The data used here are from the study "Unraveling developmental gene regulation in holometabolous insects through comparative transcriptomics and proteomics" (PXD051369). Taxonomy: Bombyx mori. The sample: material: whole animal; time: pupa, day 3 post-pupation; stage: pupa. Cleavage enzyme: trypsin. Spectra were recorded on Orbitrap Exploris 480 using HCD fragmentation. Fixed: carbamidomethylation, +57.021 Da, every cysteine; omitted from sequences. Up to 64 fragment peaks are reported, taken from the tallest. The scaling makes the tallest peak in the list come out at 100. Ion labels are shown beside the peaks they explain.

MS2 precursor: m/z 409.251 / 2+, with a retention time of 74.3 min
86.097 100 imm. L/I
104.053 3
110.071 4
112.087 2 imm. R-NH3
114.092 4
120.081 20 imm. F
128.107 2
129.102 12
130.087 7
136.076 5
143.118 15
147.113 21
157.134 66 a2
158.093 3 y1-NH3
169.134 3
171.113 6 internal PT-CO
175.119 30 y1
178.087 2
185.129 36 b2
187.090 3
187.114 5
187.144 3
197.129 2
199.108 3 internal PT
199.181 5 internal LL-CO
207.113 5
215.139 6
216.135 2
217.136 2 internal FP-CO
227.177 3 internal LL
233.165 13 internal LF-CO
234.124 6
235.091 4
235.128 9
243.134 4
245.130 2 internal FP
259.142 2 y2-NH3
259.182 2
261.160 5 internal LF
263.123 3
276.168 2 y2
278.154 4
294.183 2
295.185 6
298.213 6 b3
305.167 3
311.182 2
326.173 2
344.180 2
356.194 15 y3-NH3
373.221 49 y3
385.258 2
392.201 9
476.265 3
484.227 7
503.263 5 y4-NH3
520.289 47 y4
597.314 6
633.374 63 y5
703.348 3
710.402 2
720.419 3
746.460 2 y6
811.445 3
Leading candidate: ALLFPTR - high
PTMs: none
Monoisotopic mass: 816.4858 Da
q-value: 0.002
Observed mass: 816.487 Da